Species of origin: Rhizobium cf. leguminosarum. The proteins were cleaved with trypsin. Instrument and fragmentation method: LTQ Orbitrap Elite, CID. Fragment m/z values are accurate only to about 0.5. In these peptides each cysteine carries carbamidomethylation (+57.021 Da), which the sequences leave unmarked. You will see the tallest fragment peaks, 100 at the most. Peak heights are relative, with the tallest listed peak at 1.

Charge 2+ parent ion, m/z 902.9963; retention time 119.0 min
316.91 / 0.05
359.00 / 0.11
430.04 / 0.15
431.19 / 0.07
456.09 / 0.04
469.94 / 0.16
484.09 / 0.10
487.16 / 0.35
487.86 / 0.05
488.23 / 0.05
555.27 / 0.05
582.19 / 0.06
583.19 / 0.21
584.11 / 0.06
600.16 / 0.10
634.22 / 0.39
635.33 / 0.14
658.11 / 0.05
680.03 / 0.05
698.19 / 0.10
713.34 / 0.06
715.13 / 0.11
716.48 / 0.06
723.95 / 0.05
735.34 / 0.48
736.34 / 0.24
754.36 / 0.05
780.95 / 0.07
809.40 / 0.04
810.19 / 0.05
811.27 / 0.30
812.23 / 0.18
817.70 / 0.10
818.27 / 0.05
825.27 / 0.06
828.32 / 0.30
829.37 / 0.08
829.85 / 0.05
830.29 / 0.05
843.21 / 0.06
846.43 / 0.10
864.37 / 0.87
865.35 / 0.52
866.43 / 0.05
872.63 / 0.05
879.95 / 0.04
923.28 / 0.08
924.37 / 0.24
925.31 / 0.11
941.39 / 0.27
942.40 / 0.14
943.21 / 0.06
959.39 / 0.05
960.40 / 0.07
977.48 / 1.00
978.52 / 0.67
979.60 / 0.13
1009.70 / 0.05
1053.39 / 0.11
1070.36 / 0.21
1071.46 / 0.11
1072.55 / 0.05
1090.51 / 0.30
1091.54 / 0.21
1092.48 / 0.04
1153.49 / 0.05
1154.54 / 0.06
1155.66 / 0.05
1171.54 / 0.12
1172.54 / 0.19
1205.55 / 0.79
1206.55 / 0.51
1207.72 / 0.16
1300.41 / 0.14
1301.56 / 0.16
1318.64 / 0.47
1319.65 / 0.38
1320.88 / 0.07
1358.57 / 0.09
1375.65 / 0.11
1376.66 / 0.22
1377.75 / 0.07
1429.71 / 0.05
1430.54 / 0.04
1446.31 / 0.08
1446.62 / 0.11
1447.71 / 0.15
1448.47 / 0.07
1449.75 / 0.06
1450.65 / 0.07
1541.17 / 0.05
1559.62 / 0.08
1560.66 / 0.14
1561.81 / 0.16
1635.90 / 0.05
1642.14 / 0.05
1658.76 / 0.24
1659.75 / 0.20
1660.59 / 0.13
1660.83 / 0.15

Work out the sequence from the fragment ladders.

The 2+ precursor ion, m/z 902.9963, has neutral mass 1803.978 Da.

From the C-terminus, the y series, with water plus one proton (19.018) as its origin:
y(n) 634.22: +615.20 = a gap of unknown composition
y(n) 735.34: +101.12 = T
y(n) 864.37: +129.03 = E
y(n) 977.48: +113.11 = L/I
y(n) 1090.51: +113.03 = L/I
y(n) 1205.55: +115.04 = D
y(n) 1318.64: +113.09 = L/I
y(n) 1449.75: +131.11 = M
Delta (MH+ - last y): 355.24 = a gap of unknown composition

b fragments, read from the N-terminus, starting with one proton (1.007):
b(n) 600.16: +599.15 = a gap of unknown composition
b(n) 715.13: +114.97 = D
b(n) 828.32: +113.19 = L/I
b(n) 941.39: +113.07 = L/I
b(n) 1070.36: +128.97 = E
b(n) 1171.54: +101.18 = T
b(n) 1375.65: +204.11 = perhaps F + G, or G + M(+15.99) (order unknown)
b(n) 1446.62: +70.97 = A
b(n) 1559.62: +113.00 = L/I
b(n) 1658.76: +99.14 = V
Between the last b ion and the whole peptide (MH+ - H2O): 128.21 = K/Q

These singly charged ions give only part of the sequence: (355.24 Da)MLDLLET(204.11 Da)ALV(K/Q). Each L may be isoleucine.

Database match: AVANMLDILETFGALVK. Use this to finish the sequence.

AVAN accounts for the 355.24 gap (calc. 355.186).
FG accounts for the 204.11 gap (calc. 204.090).
Its calculated mass is 1803.980 Da, and the precursor gives 1803.978.

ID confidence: 99%
What each peak is: 487.16 (b5 or y5); 582.19 (b6-H2O); 583.19 (b6-NH3); 584.11 (b6-NH3 M+1); 600.16 (b6); 634.22 (y6); 635.33 (y6 M+1); 698.19 (b7-NH3); 715.13 (b7); 735.34 (y7); 736.34 (y7 M+1); 811.27 (b8-NH3); 812.23 (b8-NH3 M+1); 828.32 (b8); 829.37 (b8 M+1); 846.43 (y8-H2O); 864.37 (y8); 865.35 (y8 M+1); 924.37 (b9-NH3); 925.31 (b9-NH3 M+1); 941.39 (b9); 942.40 (b9 M+1); 959.39 (y9-H2O); 960.40 (y9-NH3); 977.48 (y9); 978.52 (y9 M+1); 1053.39 (b10-NH3); 1070.36 (b10); 1071.46 (b10 M+1); 1090.51 (y10); 1091.54 (y10 M+1); 1153.49 (b11-H2O); 1154.54 (b11-NH3); 1155.66 (b11-NH3 M+1); 1171.54 (b11); 1205.55 (y11); 1206.55 (y11 M+1); 1301.56 (b12-NH3); 1318.64 (y12); 1319.65 (y12 M+1); 1358.57 (b13-NH3); 1375.65 (b13); 1429.71 (b14-NH3); 1430.54 (b14-NH3 M+1); 1446.62 (b14); 1449.75 (y13); 1450.65 (y13 M+1); 1559.62 (b15); 1658.76 (b16); 1659.75 (b16 M+1)